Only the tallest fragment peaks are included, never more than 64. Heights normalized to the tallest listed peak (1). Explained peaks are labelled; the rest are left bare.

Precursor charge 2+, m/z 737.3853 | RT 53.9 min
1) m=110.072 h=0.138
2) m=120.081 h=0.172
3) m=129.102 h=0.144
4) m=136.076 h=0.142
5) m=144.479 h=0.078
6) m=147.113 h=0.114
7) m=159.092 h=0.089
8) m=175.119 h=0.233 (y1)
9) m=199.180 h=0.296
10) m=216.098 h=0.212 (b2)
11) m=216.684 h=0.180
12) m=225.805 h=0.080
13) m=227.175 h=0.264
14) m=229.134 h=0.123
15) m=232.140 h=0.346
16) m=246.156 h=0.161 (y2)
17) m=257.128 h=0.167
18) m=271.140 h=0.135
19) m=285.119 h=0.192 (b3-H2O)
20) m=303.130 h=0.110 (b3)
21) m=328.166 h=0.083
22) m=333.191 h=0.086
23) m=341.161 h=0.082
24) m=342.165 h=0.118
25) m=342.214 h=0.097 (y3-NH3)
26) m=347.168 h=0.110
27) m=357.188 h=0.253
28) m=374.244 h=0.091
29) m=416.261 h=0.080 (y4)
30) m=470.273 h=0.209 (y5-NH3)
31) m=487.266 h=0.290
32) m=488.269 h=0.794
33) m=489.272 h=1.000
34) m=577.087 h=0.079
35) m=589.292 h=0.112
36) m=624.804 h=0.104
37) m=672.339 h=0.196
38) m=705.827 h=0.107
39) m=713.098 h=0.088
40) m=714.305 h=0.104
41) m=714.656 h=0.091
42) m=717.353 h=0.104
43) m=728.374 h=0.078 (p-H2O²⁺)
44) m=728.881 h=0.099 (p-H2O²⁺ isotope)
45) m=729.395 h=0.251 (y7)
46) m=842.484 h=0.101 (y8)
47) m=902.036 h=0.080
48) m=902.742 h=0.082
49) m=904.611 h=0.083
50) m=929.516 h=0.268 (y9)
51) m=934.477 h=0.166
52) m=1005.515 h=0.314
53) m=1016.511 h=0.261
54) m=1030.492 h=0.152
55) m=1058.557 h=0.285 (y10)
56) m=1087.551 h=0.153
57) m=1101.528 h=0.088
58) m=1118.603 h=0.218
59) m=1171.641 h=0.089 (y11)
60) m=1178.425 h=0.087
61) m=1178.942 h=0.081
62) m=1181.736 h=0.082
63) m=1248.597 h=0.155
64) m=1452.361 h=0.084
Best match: TNSIESINQAGLAR (confident)
Calculated monoisotopic mass: 1472.7583 Da
Precursor mass error: -1.5 ppm
Intensity explained: 23%
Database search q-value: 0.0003
Protein: DNA-binding cell division cycle control protein (A0A0F7SFS3)
Observed mass: 1472.756 Da
Order not fixed by the main ion series: T1-N2, N8-A10, G11-L12

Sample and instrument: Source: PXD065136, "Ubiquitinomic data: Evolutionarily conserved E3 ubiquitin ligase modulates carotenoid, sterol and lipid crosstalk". Sampled organism(s): Phaffia rhodozyma. Sample conditions: strain: CBS 6938; material: cells; time: 12 h culture; extract: K-ε-GG ubiquitin remnant peptide enrichment. Digestion: trypsin. Instrument: Q Exactive HF-X (fragmentation by HCD).